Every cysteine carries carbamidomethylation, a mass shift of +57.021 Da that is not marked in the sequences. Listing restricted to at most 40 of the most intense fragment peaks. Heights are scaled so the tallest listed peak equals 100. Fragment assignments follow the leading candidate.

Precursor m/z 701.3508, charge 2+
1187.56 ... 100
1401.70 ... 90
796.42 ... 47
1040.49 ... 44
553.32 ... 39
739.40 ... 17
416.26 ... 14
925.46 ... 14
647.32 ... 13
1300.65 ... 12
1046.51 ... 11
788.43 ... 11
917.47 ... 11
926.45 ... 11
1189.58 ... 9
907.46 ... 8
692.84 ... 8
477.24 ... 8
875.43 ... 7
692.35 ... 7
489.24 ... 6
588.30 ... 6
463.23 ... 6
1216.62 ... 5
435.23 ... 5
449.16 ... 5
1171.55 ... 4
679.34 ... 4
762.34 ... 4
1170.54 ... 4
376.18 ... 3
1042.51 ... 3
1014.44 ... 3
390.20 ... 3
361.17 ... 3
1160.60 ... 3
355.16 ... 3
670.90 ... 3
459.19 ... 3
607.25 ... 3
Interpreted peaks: 416.26 (y3 +QIR); 553.32 (y4 +H); 739.40 (y5 +W); 796.42 (y6 +G); 925.46 (y7 +E); 463.23 (y7++); 1040.49 (y8 +D); 1187.56 (y9 +F); 1300.65 (y10 +L); 477.24 (b4); 390.20 (y6-NH3++); 907.46 (y7-H2O); 1170.54 (y9-NH3); 692.35 (prec-H2O++); 692.84 (prec-NH3++); 1401.70 (prec); 376.18 (int LFD); 1171.55 (y9-NH3 isotope)
What it could be:
* TLFDEGWHQIR [high]
Mods: none
Monoisotopic mass: 1400.6837 Da
Precursor mass error: +2.4 ppm
Cleavages seen: 8 of 10
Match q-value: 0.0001
Protein: Collagen alpha-1(XXI) chain (COL21A1, Q96P44)
Location: 343-353
Organism: Homo sapiens
Order not shown by the fragments: Q9-R11

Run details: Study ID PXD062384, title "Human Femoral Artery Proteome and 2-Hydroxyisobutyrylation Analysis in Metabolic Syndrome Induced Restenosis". Taxonomy: Homo sapiens. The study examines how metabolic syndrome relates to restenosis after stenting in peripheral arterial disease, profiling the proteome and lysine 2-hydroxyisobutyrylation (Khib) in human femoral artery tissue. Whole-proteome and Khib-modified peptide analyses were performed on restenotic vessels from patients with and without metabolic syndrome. Enzyme used for proteolysis: trypsin. Acquisition instrument: timsTOF Pro. Multiply charged fragments may be listed at their singly charged m/z, since the data were charge-deconvoluted.